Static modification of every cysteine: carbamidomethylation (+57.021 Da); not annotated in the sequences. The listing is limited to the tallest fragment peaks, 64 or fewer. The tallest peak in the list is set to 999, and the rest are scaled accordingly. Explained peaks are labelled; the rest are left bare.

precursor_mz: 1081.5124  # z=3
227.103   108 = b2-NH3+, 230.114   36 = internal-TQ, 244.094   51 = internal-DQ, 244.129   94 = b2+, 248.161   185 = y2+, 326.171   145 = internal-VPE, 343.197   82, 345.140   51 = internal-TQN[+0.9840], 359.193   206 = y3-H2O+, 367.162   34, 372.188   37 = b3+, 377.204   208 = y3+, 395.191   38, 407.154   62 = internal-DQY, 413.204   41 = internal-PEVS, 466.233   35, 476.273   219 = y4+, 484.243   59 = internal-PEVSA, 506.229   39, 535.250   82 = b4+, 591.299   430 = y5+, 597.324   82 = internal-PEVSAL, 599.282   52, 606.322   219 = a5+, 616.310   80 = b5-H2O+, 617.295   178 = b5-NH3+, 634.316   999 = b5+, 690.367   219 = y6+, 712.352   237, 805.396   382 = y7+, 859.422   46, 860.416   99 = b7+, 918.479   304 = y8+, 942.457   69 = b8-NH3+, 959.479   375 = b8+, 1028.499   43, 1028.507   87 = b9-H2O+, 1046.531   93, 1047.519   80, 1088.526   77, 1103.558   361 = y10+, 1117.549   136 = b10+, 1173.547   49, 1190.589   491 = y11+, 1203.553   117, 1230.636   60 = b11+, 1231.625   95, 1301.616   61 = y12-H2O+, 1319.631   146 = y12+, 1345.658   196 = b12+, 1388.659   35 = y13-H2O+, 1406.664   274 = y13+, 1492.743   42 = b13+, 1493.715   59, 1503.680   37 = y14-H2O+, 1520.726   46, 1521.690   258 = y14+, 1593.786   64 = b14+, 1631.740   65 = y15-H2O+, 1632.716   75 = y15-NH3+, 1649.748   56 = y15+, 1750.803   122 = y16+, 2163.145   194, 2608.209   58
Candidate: KDQYVPEVSALDFTQN[+0.9840]SESGQLDVDVETK, strong
Modified residues: deamidation on N16
Calculated mass: 3241.5150 Da
Error: +0.1 ppm
Bonds covered: 23 of 28
Source protein: 40S ribosomal protein S17 (BJF96_g8573, A0A2J8BTM0)
Position in protein: 81-109
Species: Verticillium dahliae
Measured neutral mass: 3241.515 Da

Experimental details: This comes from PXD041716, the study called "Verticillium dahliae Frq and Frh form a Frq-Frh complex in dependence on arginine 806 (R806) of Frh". The material is from Verticillium dahliae JR2. Proteolytic enzyme: trypsin. Note that the instrument was Q Exactive HF. These are deconvoluted peaks, so an ion of higher charge, the precursor included, can appear at its 1+ m/z.